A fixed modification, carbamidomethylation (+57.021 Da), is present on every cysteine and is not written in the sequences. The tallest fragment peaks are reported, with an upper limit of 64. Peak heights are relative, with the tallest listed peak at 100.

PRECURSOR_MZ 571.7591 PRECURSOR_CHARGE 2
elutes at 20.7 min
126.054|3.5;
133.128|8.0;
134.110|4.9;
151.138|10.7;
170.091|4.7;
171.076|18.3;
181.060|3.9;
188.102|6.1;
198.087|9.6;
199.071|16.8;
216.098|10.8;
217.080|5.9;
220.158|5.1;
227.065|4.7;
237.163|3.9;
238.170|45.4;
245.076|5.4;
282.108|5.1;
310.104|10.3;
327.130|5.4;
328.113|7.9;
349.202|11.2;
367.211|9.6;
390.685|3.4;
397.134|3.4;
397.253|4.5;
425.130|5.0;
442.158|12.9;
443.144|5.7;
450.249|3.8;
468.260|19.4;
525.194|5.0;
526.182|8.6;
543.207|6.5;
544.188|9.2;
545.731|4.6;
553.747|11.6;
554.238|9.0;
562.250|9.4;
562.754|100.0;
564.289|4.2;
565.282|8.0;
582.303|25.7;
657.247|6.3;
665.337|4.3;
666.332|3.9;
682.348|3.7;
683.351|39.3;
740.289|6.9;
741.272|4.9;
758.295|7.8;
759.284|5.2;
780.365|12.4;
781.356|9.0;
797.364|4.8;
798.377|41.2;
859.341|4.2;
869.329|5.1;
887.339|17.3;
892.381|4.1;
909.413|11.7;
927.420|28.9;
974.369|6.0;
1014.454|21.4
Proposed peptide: QSEDTNTESK(+4.03) - firm, 99%
PTMs: a SILAC label on K10
Precursor error: -0.0 ppm
Intensity explained: 78%
Bonds covered: 9 of 9
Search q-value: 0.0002
Taxon: Homo sapiens
Precursor neutral mass: 1141.504 Da
Peak annotations:
126.054|3.5 unknown;
133.128|8.0 y1-H2O;
134.110|4.9 y1-NH3;
151.138|10.7 y1;
170.091|4.7 unknown;
171.076|18.3 unknown;
181.060|3.9 unknown;
188.102|6.1 a2;
198.087|9.6 b2-H2O;
199.071|16.8 b2-NH3;
216.098|10.8 b2;
217.080|5.9 int SE;
220.158|5.1 y2-H2O;
227.065|4.7 int ED-H2O;
237.163|3.9 unknown;
238.170|45.4 y2;
245.076|5.4 int ED;
282.108|5.1 unknown;
310.104|10.3 unknown;
327.130|5.4 b3-H2O;
328.113|7.9 b3-NH3;
349.202|11.2 y3-H2O;
367.211|9.6 y3;
390.685|3.4 y7-H2O^2+;
397.134|3.4 unknown;
397.253|4.5 unknown;
425.130|5.0 unknown;
442.158|12.9 b4-H2O;
443.144|5.7 b4-NH3;
450.249|3.8 y4-H2O;
468.260|19.4 y4;
525.194|5.0 unknown;
526.182|8.6 unknown;
543.207|6.5 b5-H2O;
544.188|9.2 b5-NH3;
545.731|4.6 unknown;
553.747|11.6 unknown;
554.238|9.0 unknown;
562.250|9.4 unknown;
562.754|100.0 precursor-H2O^2+;
564.289|4.2 y5-H2O;
565.282|8.0 unknown;
582.303|25.7 y5;
657.247|6.3 b6-H2O;
665.337|4.3 y6-H2O;
666.332|3.9 unknown;
682.348|3.7 unknown;
683.351|39.3 y6;
740.289|6.9 unknown;
741.272|4.9 unknown;
758.295|7.8 b7-H2O;
759.284|5.2 b7-NH3;
780.365|12.4 y7-H2O;
781.356|9.0 y7-NH3;
797.364|4.8 unknown;
798.377|41.2 y7;
859.341|4.2 unknown;
869.329|5.1 unknown;
887.339|17.3 b8-H2O;
892.381|4.1 unknown;
909.413|11.7 y8-H2O;
927.420|28.9 y8;
974.369|6.0 b9-H2O;
1014.454|21.4 y9

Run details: Derived from Homo sapiens. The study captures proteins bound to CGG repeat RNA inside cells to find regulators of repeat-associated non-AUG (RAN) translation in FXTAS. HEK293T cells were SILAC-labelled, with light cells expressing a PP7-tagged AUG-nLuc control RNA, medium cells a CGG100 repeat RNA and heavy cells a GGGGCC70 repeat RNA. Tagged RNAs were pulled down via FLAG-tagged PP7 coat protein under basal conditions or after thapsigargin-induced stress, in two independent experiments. Sample details: strain: HEK293T; material: cells; extract: FLAG pull-down of PP7-tagged RNA. Digestion: trypsin. Fragmentation by HCD; spectra measured on Orbitrap Fusion.